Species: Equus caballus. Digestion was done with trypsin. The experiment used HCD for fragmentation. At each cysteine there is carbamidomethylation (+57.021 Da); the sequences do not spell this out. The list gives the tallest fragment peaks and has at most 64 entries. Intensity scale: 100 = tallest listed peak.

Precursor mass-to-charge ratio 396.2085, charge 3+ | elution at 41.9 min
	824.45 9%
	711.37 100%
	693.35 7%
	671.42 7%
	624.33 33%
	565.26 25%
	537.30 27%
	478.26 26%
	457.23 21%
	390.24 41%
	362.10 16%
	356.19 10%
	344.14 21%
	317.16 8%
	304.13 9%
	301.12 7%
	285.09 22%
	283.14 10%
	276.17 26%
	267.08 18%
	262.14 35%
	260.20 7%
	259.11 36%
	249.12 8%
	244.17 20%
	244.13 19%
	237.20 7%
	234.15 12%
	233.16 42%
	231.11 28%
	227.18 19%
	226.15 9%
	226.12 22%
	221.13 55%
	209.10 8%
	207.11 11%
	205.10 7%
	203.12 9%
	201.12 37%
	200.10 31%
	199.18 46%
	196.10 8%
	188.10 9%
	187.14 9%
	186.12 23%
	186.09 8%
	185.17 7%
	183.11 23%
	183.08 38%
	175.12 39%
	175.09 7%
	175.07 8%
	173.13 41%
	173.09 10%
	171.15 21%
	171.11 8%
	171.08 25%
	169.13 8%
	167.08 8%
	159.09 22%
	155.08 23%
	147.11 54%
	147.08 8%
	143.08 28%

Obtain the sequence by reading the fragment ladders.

In neutral form, the 3+ precursor at m/z 396.2085 has a mass of 1185.604 Da.

y series (read from the C-terminus; start 19.018, water plus a proton):
y1 147.11: +128.09 = K
y2 262.14: +115.03 = D
y3 390.24: +128.10 = K
y4 537.30: +147.06 = F
y5 624.33: +87.03 = S
y6 711.37: +87.04 = S
y7 824.45: +113.08 = L/I
From the last y ion to the intact peptide (MH+): 362.16 = a gap, not read here

Sequence with mass gaps: <gap 362.16>LSSFKDK. Mass does not tell L from I, so L stands for either.

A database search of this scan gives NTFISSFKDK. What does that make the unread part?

NTF weighs 362.159, for the gap of 362.16.
The peptide's calculated mass is 1185.603 Da.

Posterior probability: 99%
Assigned peaks: 147.11 = y1 | 188.10 = a2 | 244.13 = y2-H2O | 262.14 = y2 | 356.19 = y6^2+ | 390.24 = y3 | 537.30 = y4 | 624.33 = y5 | 693.35 = y6-H2O | 711.37 = y6 | 824.45 = y7